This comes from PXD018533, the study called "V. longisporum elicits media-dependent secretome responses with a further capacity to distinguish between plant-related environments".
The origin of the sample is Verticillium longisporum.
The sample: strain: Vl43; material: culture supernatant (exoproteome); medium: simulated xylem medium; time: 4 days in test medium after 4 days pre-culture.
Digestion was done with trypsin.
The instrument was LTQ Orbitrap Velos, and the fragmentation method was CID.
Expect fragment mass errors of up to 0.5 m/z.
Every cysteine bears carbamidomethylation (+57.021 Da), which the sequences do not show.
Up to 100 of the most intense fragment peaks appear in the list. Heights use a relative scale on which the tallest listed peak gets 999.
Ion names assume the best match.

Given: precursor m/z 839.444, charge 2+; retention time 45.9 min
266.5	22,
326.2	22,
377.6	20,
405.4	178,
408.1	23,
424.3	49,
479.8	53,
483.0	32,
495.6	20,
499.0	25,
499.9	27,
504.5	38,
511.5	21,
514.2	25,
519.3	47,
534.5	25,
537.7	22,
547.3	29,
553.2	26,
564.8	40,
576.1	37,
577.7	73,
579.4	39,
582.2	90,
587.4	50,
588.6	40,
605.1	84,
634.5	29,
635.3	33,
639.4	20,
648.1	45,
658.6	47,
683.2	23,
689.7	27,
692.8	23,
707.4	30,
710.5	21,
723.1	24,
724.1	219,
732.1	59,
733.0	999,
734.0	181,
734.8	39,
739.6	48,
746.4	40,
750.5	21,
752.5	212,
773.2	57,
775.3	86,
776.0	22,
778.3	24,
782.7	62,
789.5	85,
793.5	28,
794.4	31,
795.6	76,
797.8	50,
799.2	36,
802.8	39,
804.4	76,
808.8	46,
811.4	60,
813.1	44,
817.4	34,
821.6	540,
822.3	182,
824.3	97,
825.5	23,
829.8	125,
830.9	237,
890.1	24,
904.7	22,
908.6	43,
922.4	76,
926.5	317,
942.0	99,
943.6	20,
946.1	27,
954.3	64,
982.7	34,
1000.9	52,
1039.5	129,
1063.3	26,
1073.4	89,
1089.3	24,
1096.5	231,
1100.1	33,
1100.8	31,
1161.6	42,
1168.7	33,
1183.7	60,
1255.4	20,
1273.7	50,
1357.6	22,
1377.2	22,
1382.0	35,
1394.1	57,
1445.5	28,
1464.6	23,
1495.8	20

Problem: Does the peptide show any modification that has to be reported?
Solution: No, none to report.

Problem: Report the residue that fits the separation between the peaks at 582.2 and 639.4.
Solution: That is a gap of 57.2, so it matches glycine (G) (residue mass 57.0).

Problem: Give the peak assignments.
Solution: 405.4 (y3 +TER), 605.1 (y5 +TV), 926.5 (y8 +SSF), 1039.5 (y9 +I), 1096.5 (y10 +G), 1183.7 (y11 +S), 733.0 (y14 2+ +PLA), 424.3 (b4), 582.2 (b6 +AS), 639.4 (b7 +G), 1073.4 (b11), 1273.7 (b13 +TV), 724.1 (y14-H2O 2+), 821.6 (b9-H2O), 1357.6 (b14-NH3), 752.5 (b8 or y6)

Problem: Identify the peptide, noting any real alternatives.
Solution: NVPLASGISSFTVTER - high, 99%

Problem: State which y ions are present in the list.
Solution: y3, y5, y8, y9, y10, y11 and y14.